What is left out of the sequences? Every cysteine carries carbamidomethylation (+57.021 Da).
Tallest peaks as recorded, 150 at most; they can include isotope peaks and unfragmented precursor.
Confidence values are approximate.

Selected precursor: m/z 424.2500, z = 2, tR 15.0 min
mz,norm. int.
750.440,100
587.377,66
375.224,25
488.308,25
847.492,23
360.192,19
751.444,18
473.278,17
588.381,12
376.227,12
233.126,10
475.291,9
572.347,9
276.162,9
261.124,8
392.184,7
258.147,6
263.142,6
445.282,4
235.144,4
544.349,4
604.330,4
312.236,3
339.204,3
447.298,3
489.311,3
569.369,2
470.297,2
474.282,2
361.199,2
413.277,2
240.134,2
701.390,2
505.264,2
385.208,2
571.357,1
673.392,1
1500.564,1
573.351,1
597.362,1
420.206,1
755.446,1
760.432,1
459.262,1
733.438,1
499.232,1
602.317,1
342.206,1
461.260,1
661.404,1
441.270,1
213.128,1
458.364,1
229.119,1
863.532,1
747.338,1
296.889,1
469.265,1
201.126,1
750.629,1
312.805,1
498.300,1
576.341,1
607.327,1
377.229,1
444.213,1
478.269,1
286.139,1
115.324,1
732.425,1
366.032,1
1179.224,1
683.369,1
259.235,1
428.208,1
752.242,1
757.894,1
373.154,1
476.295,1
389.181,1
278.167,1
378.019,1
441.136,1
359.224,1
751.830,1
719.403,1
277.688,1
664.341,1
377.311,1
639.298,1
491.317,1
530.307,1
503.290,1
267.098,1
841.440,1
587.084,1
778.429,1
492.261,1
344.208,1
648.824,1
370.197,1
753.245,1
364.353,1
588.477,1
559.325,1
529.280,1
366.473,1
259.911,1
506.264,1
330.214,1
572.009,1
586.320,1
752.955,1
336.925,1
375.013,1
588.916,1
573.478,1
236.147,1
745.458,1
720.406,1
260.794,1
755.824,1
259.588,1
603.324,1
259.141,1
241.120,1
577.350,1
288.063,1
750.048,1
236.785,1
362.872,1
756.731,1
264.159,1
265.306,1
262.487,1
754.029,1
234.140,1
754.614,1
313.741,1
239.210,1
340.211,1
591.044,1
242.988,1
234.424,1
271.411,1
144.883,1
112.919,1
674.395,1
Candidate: PYVIVEK
P(correct): 0.99
Other candidates: n/a
Modified residues: none; Mass error: +0.4 ppm; Bonds covered: 6 of 6; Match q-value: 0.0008; Observed mass: 846.485 Da
Assigned peaks: 375.224 = y3, 488.308 = y4, 587.377 = y5, 750.440 = y6, 261.124 = b2, 360.192 = b3, 473.278 = b4, 572.347 = b5, 701.390 = b6, 258.147 = y2-H2O, 470.297 = y4-H2O, 569.369 = y5-H2O, 732.425 = y6-H2O, 233.126 = a2, 445.282 = a4, 544.349 = a5, 673.392 = a6, 847.492 = parent, 229.119 = internal-VE, 441.270 = internal-VIVE, 475.291 = internal-YVIV, 361.199 = b3 isotope, 376.227 = y3 isotope, 377.229 = y3 2nd isotope, 474.282 = b4 isotope, 476.295 = internal-YVIV isotope, 489.311 = y4 isotope, 573.351 = b5 isotope, 588.381 = y5 isotope, 674.395 = a6 isotope, 751.444 = y6 isotope

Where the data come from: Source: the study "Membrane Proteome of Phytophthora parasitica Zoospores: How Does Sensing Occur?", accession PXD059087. Taxon: Phytophthora nicotianae. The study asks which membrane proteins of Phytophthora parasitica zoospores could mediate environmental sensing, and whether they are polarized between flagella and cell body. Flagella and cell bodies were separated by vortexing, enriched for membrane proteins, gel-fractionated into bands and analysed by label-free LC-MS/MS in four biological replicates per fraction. The sample: material: zoospore cell body membrane fraction; time: zoospore stage; medium: V8 liquid medium, then 2% water agar for 7 days, zoospores released in water; extract: membrane-enriched (Mem-PER), SDS-PAGE gel band in-gel tryptic digest. Digestion of the proteins employed trypsin. Mass spectrometer: timsTOF Pro.